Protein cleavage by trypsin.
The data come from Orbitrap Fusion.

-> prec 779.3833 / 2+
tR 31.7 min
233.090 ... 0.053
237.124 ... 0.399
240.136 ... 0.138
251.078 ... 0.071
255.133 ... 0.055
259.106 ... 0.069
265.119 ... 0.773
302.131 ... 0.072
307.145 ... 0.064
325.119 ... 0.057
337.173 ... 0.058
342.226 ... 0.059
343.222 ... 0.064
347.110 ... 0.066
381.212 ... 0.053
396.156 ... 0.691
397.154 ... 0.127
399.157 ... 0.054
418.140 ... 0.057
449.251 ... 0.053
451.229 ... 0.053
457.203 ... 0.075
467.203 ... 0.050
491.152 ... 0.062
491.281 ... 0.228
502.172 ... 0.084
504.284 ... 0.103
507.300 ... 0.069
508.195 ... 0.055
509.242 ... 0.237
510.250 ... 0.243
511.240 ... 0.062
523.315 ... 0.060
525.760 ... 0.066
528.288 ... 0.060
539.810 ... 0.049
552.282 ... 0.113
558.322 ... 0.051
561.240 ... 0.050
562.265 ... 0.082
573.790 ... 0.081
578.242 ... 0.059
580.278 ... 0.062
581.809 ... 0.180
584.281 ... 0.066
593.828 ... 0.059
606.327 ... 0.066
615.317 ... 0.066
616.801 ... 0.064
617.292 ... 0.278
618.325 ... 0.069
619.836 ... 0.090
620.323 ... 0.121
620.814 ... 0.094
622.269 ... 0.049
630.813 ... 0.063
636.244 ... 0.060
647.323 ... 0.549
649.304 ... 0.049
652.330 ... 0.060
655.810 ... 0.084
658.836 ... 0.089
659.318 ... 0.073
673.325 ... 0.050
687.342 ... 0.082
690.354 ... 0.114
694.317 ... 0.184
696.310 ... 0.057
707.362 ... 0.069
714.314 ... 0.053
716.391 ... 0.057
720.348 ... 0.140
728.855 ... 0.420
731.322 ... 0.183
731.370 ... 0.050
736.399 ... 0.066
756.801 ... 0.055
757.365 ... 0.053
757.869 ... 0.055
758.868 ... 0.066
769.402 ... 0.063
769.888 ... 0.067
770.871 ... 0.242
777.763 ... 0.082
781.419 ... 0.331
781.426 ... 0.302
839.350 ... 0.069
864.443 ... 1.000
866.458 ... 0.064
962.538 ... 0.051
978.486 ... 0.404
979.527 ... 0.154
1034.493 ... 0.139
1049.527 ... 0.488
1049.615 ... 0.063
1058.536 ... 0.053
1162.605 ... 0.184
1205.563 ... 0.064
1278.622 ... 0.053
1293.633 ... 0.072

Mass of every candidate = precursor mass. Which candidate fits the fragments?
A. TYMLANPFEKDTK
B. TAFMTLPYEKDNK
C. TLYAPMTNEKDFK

A. The b and y ions that match come to 16 for A, 3 for B and 1 for C.

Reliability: secure, 99%
Peaks accounted for:
a2: 237.124
b2: 265.119
b3: 396.156
y4: 491.281
b4: 509.242
a5: 552.282
b5-H2O: 562.265
b5: 580.278
y10^2: 581.809
internal PFEKD: 617.292
y5: 620.323
y11^2: 647.323
b11^2: 655.810
b6: 694.317
y12-NH3^2: 720.348
y12^2: 728.855
precursor-NH3^2: 770.871
y7: 864.443
y8: 978.486
y9: 1049.527
y10: 1162.605
y11: 1293.633